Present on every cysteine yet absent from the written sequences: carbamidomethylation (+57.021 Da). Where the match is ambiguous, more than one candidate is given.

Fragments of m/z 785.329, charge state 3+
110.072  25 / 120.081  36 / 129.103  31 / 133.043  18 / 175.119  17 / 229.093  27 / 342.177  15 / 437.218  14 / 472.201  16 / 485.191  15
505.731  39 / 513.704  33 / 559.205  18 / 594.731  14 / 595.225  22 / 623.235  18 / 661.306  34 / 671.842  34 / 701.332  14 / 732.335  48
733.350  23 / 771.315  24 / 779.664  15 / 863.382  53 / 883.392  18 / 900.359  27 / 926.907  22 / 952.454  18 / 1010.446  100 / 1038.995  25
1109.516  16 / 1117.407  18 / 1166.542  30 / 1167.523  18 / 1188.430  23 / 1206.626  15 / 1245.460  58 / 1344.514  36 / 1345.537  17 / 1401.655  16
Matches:
- (+26.02)-RECPSDECGAGVFMASHFDR (75%)
- other (25%)
Observed mass: 2352.965 Da
Peak annotations: 110.072 -> immonium H; 120.081 -> immonium F; 133.043 -> immonium C(cam); 175.119 -> y1; 437.218 -> y3; 472.201 -> b3; 505.731 -> y8++; 559.205 -> b9++; 594.731 -> b10++; 623.235 -> b11++; 661.306 -> y5; 732.335 -> y6; 771.315 -> b6; 779.664 -> parent-NH3+++; 863.382 -> y7; 900.359 -> b7; 1010.446 -> y8; 1109.516 -> y9; 1117.407 -> b9; 1166.542 -> y10; 1188.430 -> b10; 1245.460 -> b11; 1344.514 -> b12

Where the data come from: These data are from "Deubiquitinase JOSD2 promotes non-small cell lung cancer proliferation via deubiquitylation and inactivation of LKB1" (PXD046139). The material is from Homo sapiens. Digestion was done with trypsin. Tandem mass spectra were obtained on Q Exactive Plus by means of HCD fragmentation.